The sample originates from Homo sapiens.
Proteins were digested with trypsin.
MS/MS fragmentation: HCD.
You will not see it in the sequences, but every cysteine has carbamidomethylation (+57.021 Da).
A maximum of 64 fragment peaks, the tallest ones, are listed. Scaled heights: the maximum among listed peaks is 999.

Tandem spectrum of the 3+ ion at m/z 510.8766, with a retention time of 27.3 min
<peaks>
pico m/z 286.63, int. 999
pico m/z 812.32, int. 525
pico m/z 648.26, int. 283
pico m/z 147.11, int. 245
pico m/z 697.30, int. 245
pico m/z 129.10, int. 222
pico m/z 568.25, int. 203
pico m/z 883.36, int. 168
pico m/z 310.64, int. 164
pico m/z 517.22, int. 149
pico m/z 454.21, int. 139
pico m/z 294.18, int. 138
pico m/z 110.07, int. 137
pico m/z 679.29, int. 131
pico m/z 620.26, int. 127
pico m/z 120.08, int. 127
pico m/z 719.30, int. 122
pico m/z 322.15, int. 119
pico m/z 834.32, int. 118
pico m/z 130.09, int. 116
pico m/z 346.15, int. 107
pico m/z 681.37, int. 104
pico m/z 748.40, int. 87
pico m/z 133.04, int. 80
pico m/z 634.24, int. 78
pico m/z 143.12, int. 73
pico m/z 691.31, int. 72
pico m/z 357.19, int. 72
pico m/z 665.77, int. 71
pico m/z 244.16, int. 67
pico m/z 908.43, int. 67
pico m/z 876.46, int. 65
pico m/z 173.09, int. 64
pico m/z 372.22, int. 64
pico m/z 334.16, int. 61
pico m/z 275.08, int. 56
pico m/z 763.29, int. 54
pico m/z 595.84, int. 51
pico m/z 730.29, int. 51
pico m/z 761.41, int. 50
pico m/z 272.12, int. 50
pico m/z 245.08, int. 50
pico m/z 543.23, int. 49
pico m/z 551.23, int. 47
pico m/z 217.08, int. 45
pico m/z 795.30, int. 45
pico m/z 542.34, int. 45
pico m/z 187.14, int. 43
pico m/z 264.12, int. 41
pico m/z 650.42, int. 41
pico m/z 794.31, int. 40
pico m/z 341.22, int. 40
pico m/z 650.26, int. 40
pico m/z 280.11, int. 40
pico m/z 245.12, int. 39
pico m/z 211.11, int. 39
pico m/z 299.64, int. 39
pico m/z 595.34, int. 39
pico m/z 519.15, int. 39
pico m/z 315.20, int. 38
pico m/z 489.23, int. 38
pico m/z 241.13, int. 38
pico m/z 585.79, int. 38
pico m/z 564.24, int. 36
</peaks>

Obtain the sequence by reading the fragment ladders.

Neutral mass 1529.608 Da (precursor m/z 510.8766, 3+).

y series, C-terminal end first, starting from the mass of water plus a proton (19.018):
y1 147.11: +128.09 = K
y2 294.18: +147.07 = F
y3 454.21: +160.03 = C(+57.02)
y4 568.25: +114.04 = N
y5 697.30: +129.05 = E
y6 812.32: +115.02 = D
y7 883.36: +71.04 = A
Last y ion to MH+: 647.26 = a stretch of undetermined residues

We read the b series from the N-terminus, starting from a proton (1.007):
b ion 357.19: +356.18 = a stretch of undetermined residues
b ion 517.22: +160.03 = C(+57.02)
b ion 648.26: +131.04 = M
b ion 719.30: +71.04 = A
b ion 834.32: +115.02 = D

What the steps support is {356.18}CMADENCFK; they leave the rest open.

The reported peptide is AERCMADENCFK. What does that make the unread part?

356.18 Da is AER, whose residues add up to 356.181.
The whole peptide comes to 1529.606 Da, against 1529.608 measured.

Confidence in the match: 99%
Identified fragments: 120.08 is imm F, 129.10 is y1-H2O, 130.09 is y1-NH3, 133.04 is imm C(cam), 147.11 is y1, 173.09 is a2, 217.08 is internal DE-CO, 245.08 is internal DE, 275.08 is internal NC, 294.18 is y2, 357.19 is b3, 454.21 is y3, 489.23 is a4, 517.22 is b4, 519.15 is internal DENC, 551.23 is y4-NH3, 568.25 is y4, 620.26 is a5, 648.26 is b5, 665.77 is y10^2, 679.29 is y5-H2O, 691.31 is a6, 697.30 is y5, 719.30 is b6, 730.29 is y11^2, 794.31 is y6-H2O, 795.30 is y6-NH3, 812.32 is y6, 834.32 is b7, 883.36 is y7